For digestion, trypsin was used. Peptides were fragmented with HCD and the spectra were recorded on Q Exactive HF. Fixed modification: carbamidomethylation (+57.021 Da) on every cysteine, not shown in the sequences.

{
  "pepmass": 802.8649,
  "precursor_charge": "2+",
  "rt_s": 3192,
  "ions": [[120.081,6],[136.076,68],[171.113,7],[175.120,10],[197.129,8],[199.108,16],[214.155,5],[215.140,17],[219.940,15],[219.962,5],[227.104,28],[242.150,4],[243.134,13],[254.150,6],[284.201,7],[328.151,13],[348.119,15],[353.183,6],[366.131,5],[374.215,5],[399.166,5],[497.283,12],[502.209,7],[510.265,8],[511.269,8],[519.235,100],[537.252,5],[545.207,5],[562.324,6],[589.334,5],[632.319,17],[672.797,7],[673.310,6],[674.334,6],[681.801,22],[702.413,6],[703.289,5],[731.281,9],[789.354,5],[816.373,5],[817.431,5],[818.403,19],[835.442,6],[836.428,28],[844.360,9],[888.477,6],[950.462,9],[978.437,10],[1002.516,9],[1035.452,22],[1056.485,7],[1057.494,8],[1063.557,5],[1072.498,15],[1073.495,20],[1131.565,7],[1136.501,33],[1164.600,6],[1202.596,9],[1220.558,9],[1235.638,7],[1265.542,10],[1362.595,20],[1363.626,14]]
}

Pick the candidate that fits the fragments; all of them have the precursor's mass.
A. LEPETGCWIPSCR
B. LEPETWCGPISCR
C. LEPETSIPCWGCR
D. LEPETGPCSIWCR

A - LEPETGCWIPSCR. Per candidate, the matched b and y ions number 11 for A, 8 for B, 7 for C and 8 for D.

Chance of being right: 0.99
Ion assignments: {"175.120": "y1", "215.140": "a2", "243.134": "b2", "328.151": "internal PET", "502.209": "y4-NH3", "519.235": "y4", "545.207": "internal PETGC", "632.319": "y5", "672.797": "y11-H2O++", "681.801": "y11++", "731.281": "internal PETGCW", "818.403": "y6", "978.437": "y7", "1035.452": "y8", "1136.501": "y9", "1265.542": "y10", "1362.595": "y11"}